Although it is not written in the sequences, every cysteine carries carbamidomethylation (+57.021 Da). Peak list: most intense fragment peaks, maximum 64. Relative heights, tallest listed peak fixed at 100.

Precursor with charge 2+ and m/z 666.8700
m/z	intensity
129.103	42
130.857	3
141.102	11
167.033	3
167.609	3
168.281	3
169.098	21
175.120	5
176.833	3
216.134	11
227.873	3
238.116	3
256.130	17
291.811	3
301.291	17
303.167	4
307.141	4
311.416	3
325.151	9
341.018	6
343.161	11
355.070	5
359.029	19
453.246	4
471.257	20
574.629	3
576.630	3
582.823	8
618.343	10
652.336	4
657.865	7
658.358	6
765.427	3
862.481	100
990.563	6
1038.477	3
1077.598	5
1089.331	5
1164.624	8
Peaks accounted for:
175.120,y1 +R
652.336,y5
765.427,y6 +I
862.481,y7 +P
990.563,y8 +K
1077.598,y9 +S
1164.624,y10 +S
582.823,y10 2+
618.343,y11 2+ +A
169.098,b2 +PA
256.130,b3 +S
343.161,b4 +S
471.257,b5 +K
238.116,b3-H2O
325.151,b4-H2O
453.246,b5-H2O
141.102,a2
657.865,p-H2O 2+
658.358,p-NH3 2+
216.134,internal-SK
303.167,internal-SSK
Peptide: PASSKPISINYR (prob. 99%)
Formula: C59H97N17O18; Calculated mass: 1331.7197 Da; Precursor mass error: +4.3 ppm; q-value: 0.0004; Protein match: Fibronectin (FN1, P02751); Position in protein: 1619-1630; Protein's organism: Homo sapiens; Observed mass: 1331.725 Da; Residues the ladder does not order: S8-Y11

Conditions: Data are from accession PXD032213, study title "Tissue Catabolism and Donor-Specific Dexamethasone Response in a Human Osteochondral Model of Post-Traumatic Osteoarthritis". The sample was sourced from Homo sapiens. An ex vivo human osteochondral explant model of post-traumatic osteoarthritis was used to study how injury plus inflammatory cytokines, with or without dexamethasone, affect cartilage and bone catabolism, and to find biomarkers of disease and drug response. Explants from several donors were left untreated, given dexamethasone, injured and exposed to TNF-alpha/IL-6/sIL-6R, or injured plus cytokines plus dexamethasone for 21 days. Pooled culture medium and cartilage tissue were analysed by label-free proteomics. Recorded for this sample: material: articular cartilage; clinical group: normal (Collins grade 0-1); treatment: no treatment; time: 21 days culture; medium: low-glucose phenol red-free DMEM. Proteolysis was carried out with trypsin. Tandem mass spectra were obtained on Q Exactive HF-X by means of HCD fragmentation.